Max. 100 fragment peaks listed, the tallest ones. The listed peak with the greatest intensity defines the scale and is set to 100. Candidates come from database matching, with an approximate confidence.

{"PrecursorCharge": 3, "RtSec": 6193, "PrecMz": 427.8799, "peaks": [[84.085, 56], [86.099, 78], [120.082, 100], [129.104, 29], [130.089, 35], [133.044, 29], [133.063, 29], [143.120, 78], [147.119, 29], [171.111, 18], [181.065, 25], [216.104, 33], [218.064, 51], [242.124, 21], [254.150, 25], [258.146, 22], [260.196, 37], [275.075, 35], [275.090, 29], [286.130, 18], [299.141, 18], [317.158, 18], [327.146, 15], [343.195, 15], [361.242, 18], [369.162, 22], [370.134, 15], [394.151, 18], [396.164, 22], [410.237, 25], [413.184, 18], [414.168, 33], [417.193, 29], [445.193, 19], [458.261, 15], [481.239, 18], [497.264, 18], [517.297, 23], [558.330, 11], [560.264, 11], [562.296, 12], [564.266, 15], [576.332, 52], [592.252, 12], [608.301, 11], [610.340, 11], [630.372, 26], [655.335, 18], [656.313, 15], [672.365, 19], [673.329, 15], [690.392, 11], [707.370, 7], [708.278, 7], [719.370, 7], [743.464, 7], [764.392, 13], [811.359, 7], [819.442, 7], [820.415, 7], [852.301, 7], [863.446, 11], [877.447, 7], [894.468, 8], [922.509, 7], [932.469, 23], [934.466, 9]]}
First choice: GLC(+57.02)GGFNTNTIK
Probability correct: 99%
Modified residues: carbamidomethylation on C3; Calculated mass: 1280.6183 Da; Error: -0.4 ppm; Bond coverage: 7 of 11; Order not fixed by the main ion series: G1-L2, C3-G4, T8-N9, I11-K12
Marked peaks:
120.08,imm. F
86.10,imm. L/I
143.12,a2
576.33,y5
260.20,y2
417.19,a5
133.04,imm. C(cam)
672.37,y6-18
445.19,b5
171.11,b2
361.24,y3
458.26,y4-17
592.25,b6
558.33,y5-18
934.47,y9-17
894.47,y8
819.44,y7-18
820.42,y7-17
877.45,y8-17

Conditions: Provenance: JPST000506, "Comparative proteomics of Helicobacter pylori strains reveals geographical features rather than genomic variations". Recorded for this sample: organism: Helicobacter pylori. Peptides were produced with trypsin as the protease.